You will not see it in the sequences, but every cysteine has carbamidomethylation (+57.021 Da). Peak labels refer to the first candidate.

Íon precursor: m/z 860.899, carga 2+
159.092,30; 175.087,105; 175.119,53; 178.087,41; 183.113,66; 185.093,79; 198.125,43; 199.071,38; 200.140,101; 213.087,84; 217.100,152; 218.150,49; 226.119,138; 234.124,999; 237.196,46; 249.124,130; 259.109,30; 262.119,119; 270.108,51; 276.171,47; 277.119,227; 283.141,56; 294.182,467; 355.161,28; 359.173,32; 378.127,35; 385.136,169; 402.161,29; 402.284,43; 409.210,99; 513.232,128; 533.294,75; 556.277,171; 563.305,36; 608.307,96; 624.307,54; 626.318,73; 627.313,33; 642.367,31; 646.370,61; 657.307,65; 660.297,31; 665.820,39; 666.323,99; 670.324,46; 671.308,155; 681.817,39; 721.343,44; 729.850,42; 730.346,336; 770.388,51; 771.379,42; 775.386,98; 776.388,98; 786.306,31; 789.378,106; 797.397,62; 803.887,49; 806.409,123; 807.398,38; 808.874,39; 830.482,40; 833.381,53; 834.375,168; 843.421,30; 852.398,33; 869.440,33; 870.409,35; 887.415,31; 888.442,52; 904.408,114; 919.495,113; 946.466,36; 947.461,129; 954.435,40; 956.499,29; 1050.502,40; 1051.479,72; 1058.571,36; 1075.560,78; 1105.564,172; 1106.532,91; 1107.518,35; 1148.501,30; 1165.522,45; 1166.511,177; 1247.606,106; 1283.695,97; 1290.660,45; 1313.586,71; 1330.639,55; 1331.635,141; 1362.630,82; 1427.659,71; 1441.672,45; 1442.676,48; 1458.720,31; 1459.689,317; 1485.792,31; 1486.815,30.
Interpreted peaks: 294.18 (y2), 409.21 (y3), 556.28 (y4), 671.31 (y5), 834.38 (y6), 947.46 (y7), 1075.56 (y8), 1247.61 (y10), 624.31 (y10^2), 1362.63 (y11), 681.82 (y11^2), 1459.69 (y12), 730.35 (y12^2), 803.89 (y13^2), 262.12 (b2), 359.17 (b3), 887.42 (b8), 1050.50 (b9), 1165.52 (b10), 276.17 (y2-H2O), 1441.67 (y12-H2O), 1442.68 (y12-NH3), 721.34 (y12-H2O^2), 870.41 (b8-NH3), 1148.50 (b10-NH3), 234.12 (a2), 852.40 (prec-NH3^2), 185.09 (int. PD-CO), 213.09 (int. PD), 270.11 (int. PDG), 385.14 (int. PDGD), 513.23 (int. PDGDK), 626.32 (int. PDGDKL)
Likeliest peptide: NFPDGDKLYN[Deamidated]FDFK
Probability: 98%
Other possibilities: none close
Modifications: deamidation on N10; Chemical formula: C81H109N17O25; Calculated monoisotopic mass: 1719.7781 Da; Share of listed intensity explained: 49%; Observed mass: 1719.783 Da; Residues the ladder does not order: G5-D6, F13-K14

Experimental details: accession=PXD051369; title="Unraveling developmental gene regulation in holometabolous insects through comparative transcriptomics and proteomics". The sample was prepared from Bombyx mori. Sample details: material: whole animal; time: egg, freshly laid (white); stage: egg. The proteins underwent trypsin digestion. The mass spectrometer used was Orbitrap Exploris 480, with HCD as the fragmentation method.